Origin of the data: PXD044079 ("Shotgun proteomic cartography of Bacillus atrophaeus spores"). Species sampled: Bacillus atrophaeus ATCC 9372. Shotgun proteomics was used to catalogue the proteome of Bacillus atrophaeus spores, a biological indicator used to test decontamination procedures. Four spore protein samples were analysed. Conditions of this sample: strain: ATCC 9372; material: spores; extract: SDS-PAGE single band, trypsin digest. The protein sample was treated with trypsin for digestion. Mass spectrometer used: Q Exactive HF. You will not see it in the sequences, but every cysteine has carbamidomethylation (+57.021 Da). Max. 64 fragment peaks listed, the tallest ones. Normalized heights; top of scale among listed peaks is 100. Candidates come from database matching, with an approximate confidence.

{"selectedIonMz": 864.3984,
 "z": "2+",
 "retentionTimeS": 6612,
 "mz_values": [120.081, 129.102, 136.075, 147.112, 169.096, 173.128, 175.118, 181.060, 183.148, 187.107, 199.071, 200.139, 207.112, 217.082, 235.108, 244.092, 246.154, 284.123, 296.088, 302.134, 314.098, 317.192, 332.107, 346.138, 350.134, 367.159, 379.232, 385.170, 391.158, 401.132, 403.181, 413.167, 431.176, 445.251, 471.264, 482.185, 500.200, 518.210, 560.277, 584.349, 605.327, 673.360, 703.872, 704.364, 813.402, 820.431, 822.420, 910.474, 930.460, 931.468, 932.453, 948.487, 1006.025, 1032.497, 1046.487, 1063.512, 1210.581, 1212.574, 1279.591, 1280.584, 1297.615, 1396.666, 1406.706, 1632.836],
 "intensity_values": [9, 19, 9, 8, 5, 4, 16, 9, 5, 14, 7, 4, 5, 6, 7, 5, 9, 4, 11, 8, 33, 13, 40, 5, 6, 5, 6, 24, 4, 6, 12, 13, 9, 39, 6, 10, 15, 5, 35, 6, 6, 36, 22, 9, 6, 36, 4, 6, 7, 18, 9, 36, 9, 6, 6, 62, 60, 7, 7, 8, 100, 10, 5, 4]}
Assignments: {"120.081": "Imm-F", "169.096": "internal-VS-H2O", "175.118": "y(1)+", "187.107": "internal-VS", "199.071": "b(2)-H2O+", "207.112": "internal-SF-CO", "217.082": "b(2)+", "235.108": "internal-SF", "244.092": "internal-DQ", "246.154": "y(2)+", "284.123": "internal-SDV-H2O", "302.134": "internal-SDV", "314.098": "b(3)-H2O+", "317.192": "y(3)+", "332.107": "b(3)+", "350.134": "internal-SFD", "391.158": "internal-FDQ", "403.181": "a(4)+", "413.167": "b(4)-H2O+", "431.176": "b(4)+", "445.251": "y(4)+", "500.200": "b(5)-H2O+", "518.210": "b(5)+", "560.277": "y(5)+", "673.360": "y(6)+", "820.431": "y(7)+", "931.468": "y(8)-NH3+", "948.487": "y(8)+", "1046.487": "y(9)-NH3+", "1063.512": "y(9)+", "1210.581": "y(10)+", "1279.591": "y(11)-H2O+", "1280.584": "y(11)-NH3+", "1297.615": "y(11)+"}
Peptide call: ESDVSFDQFLDQAAR
Match probability: 99%
Competing matches: -
Molecular formula: C74H110N20O28 | Protein's organism: Bacillus atrophaeus | Observed mass: 1726.782 Da | Stretches of unproven order: E1-S2